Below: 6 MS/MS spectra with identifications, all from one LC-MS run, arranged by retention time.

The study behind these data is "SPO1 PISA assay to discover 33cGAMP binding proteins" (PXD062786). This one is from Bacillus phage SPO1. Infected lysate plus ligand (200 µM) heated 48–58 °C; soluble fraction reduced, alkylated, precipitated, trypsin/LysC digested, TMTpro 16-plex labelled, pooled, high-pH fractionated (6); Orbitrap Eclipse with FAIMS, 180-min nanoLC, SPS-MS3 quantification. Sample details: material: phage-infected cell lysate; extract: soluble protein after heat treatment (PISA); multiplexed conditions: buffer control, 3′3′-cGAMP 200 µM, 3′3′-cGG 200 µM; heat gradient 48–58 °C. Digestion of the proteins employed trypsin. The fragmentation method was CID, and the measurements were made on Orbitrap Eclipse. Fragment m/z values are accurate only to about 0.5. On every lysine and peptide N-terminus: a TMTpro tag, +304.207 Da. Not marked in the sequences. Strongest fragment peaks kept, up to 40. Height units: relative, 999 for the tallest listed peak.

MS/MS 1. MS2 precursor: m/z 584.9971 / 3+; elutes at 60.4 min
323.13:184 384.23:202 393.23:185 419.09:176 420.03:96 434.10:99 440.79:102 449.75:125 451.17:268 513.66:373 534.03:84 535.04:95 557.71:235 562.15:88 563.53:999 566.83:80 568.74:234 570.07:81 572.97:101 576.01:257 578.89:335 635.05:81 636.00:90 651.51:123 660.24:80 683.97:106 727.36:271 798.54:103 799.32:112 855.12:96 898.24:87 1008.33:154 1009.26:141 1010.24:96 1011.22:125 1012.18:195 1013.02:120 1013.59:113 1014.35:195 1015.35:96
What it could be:
* ELHTIQM(+15.99)EK (confident, 98%)
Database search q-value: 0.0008
Interpreted peaks:
* 513.66 = b6(2+)
* 578.89 = parent-H2O(3+)
* 727.36 = y3
* 451.17 = y1
* 384.23 = b4-H2O(2+)
* 393.23 = b4(2+)
* 449.75 = b5(2+)
* 440.79 = b5-H2O(2+) or y8(3+)
* 434.10 = b1
* 535.04 = y6(2+)
* 562.15 = y2-H2O
* 898.24 = b5
* 660.24 = y8(2+)

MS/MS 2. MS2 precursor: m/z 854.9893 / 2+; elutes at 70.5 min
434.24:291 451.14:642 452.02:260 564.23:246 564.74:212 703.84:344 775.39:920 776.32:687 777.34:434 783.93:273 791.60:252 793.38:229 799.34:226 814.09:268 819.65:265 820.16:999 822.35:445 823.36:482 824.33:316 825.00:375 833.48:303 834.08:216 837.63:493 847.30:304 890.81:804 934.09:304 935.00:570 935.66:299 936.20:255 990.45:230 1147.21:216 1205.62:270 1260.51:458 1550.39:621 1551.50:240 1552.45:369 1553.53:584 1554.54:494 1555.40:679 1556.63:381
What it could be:
* EEGTVNPNLK (fairly confident, 95%)
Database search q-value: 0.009
Interpreted peaks:
* 820.16 = b5
* 775.39 = y4
* 451.14 = y1
* 934.09 = b6
* 434.24 = b1
* 452.02 = y1+i
* 564.23 = y2
* 564.74 = y8-H2O(2+)

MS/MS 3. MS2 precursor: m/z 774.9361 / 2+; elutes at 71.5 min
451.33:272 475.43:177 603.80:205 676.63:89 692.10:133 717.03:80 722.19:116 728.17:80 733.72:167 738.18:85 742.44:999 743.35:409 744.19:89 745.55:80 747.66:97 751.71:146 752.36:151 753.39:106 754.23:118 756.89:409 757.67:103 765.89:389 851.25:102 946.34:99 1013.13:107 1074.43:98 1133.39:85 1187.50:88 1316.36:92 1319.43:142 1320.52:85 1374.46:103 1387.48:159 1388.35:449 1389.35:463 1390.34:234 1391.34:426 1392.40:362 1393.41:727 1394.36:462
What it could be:
* GIQNSSIEQIR (fairly confident, 90%)
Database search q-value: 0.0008
Interpreted peaks:
* 765.89 = parent-H2O(2+)
* 475.43 = b2
* 946.34 = y8
* 1074.43 = y9
* 1187.50 = y10
* 745.55 = y6

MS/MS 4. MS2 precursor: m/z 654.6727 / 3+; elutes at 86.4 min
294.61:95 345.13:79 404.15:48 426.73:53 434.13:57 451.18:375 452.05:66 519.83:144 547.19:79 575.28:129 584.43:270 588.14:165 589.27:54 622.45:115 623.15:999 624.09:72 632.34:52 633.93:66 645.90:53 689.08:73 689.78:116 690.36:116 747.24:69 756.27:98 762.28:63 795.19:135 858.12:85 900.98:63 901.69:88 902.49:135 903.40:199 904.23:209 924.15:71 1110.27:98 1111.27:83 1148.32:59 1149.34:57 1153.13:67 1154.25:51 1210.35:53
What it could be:
* VFEDEGEYTHK (confident, 99%)
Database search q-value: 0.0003
Interpreted peaks:
* 451.18 = y1
* 584.43 = y7(2+)
* 588.14 = y2
* 519.83 = y6(2+)
* 795.19 = b4
* 575.28 = y7-H2O(2+)
* 756.27 = b10(2+)
* 1110.27 = b7
* 294.61 = y2(2+)
* 1111.27 = b7+i
* 345.13 = y3(2+)
* 689.08 = y3
* 924.15 = b5
* 747.24 = b10-H2O(2+)
* 452.05 = y1+i
* 434.13 = y1-NH3
* 589.27 = y2+i
* 426.73 = y4(2+)
* 404.15 = b1

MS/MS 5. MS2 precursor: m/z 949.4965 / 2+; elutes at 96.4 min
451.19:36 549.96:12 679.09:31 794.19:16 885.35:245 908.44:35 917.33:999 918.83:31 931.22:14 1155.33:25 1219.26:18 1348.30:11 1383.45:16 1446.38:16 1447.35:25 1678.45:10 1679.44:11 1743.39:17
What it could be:
* M(+15.99)TFM(+15.99)GTVDEVK (fairly confident, 90%)
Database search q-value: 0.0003
Interpreted peaks:
* 451.19 = y1
* 679.09 = y3
* 1447.35 = b10
* 1219.26 = b8
* 794.19 = y4
* 1348.30 = b9

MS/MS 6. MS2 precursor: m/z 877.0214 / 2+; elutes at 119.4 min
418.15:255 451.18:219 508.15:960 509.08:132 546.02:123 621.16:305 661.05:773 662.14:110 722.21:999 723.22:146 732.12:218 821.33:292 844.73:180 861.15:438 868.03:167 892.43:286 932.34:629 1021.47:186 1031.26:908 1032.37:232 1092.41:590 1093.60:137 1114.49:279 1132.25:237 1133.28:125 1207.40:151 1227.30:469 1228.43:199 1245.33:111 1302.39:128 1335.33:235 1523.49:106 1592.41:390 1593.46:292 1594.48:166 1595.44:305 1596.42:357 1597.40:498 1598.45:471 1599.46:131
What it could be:
* LQDAEAVTIGK (confident, 99%)
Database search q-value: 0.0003
Interpreted peaks:
* 722.21 = y4
* 508.15 = y2
* 1031.26 = b7
* 661.05 = b3
* 932.34 = b6
* 1092.41 = y8
* 861.15 = b5
* 621.16 = y3
* 821.33 = y5
* 892.43 = y6
* 1114.49 = b8-H2O
* 418.15 = b1
* 1132.25 = b8
* 1335.33 = y10
* 1032.37 = b7+i
* 451.18 = y1
* 732.12 = b4
* 1021.47 = y7
* 868.03 = parent-H2O(2+)
* 1207.40 = y9
* 723.22 = y4+i
* 1093.60 = y8+i
* 509.08 = y2+i
* 1302.39 = b10
* 1133.28 = b8+i
* 546.02 = b2
* 1245.33 = b9
* 662.14 = b3+i